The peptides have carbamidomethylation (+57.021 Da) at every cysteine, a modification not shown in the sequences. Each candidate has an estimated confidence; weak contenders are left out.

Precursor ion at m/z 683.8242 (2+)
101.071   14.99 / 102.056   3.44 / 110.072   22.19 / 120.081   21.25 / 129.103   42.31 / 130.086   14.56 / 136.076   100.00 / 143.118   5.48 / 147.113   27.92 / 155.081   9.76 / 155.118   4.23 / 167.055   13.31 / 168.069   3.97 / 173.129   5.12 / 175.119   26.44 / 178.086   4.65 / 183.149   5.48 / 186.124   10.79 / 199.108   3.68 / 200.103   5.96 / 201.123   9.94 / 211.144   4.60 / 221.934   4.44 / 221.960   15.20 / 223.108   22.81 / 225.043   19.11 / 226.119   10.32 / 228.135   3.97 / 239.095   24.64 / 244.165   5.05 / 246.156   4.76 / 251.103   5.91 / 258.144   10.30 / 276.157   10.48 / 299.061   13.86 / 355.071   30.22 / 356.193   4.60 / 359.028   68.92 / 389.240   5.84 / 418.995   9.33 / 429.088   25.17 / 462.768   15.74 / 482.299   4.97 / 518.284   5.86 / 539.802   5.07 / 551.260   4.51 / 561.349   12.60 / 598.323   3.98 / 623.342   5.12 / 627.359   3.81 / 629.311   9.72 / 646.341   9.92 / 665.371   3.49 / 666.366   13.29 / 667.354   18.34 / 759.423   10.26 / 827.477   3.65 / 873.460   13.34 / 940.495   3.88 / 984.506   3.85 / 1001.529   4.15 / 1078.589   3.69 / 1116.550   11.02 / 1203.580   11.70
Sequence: YSDQNLQELEK [fairly high, 90%]
Monoisotopic mass: 1365.6412 Da; Explained intensity: 41%; Bond coverage: 10 of 10; Protein match: Nicotinamide N-methyltransferase (NNMT, P40261); Species: Homo sapiens; Order not fixed by the main ion series: none
Matched peaks:
- y1, 147.113
- y2, 276.157
- y3, 389.240
- y4, 518.284
- y5, 646.341
- y6, 759.423
- y7, 873.460
- y8, 1001.529
- y9, 1116.550
- y10, 1203.580
- b2, 251.103
- y1-H2O, 129.103
- y1-NH3, 130.086
- y2-H2O, 258.144
- y5-NH3, 629.311
- y8-NH3, 984.506
- a2, 223.108
- int. QNL, 356.193
- immonium Q, 101.071
- immonium E, 102.056
- immonium Y, 136.076

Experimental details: Derived from Homo sapiens. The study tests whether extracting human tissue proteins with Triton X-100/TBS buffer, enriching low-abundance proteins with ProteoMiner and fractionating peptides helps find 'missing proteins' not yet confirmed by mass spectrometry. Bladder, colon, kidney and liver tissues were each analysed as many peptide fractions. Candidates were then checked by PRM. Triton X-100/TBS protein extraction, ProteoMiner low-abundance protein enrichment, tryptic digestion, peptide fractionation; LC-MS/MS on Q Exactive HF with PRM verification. Conditions of this sample: material: liver tissue; method: LC-MS/MS, Q Exactive HF. Ions fragmented via HCD.